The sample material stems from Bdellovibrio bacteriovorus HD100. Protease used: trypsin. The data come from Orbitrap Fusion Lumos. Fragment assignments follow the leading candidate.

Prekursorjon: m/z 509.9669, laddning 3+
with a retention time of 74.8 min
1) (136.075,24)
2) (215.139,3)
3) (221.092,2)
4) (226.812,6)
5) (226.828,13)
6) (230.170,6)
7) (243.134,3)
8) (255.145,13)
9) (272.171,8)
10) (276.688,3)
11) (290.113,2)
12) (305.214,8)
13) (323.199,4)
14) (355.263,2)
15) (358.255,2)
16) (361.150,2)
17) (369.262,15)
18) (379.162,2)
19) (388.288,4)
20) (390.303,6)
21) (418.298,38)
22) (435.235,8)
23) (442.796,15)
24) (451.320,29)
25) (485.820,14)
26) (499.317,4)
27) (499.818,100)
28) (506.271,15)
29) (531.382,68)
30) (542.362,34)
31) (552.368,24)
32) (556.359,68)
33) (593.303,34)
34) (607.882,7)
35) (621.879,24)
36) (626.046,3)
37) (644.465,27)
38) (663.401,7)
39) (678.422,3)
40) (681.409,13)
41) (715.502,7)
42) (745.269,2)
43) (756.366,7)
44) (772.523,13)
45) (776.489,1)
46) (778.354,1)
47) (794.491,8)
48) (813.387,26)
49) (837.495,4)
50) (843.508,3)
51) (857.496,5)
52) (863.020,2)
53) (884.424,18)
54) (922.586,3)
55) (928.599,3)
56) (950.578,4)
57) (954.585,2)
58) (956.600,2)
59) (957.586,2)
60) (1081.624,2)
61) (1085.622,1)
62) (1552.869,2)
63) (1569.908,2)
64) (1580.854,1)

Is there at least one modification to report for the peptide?
Reportable modification: yes; a TMTpro tag on the N-terminus.

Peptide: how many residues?
11 residues long.

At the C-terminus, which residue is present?
Arginine (R)

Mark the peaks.
* 272.171 = y2 +PR
* 435.235 = y3 +Y
* 506.271 = y4 +A
* 593.303 = y5 +S
* 756.366 = y6 +Y
* 813.387 = y7 +G
* 884.424 = y8 +A
* 418.298 = b1 +[TMTpro]-L
* 531.382 = b2 +I
* 644.465 = b3 +I
* 715.502 = b4 +A
* 772.523 = b5 +G
* 255.145 = y2-17
* 390.303 = a1
* 379.162 = int(AGYS)
* 136.075 = immonium Y
* 305.214 = whole tag

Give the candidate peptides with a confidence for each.
[TMTpro]-LIIAGYSAYPR, probability 99%